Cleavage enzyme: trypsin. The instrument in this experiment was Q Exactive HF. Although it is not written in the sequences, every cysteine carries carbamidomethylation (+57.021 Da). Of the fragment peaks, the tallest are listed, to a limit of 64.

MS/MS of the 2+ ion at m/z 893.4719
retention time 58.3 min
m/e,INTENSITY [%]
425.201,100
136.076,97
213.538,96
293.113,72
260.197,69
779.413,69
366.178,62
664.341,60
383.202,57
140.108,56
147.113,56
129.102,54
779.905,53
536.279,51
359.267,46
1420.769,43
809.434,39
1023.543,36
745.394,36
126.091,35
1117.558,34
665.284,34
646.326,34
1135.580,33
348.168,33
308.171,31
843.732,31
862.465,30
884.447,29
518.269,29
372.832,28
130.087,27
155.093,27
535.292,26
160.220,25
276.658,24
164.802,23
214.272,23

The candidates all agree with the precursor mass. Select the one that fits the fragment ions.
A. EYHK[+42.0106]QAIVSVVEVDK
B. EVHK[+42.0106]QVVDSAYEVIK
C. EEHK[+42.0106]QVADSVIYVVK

B

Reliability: confident, 99%
Ion assignments:
m/z 147.113: y1
m/z 260.197: y2
m/z 359.267: y3
m/z 809.434: y7
m/z 1023.543: y9
m/z 1420.769: y12
m/z 779.413: y13²⁺
m/z 366.178: b3
m/z 536.279: b4
m/z 664.341: b5
m/z 862.465: b7
m/z 1135.580: b10
m/z 129.102: y1-H2O
m/z 130.087: y1-NH3
m/z 348.168: b3-H2O
m/z 518.269: b4-H2O
m/z 646.326: b5-H2O
m/z 745.394: b6-H2O
m/z 1117.558: b10-H2O
m/z 293.113: int. YE
m/z 308.171: int. HK[+42.0106]
m/z 126.091: Imm-K(ac)-NH3
m/z 136.076: Imm-Y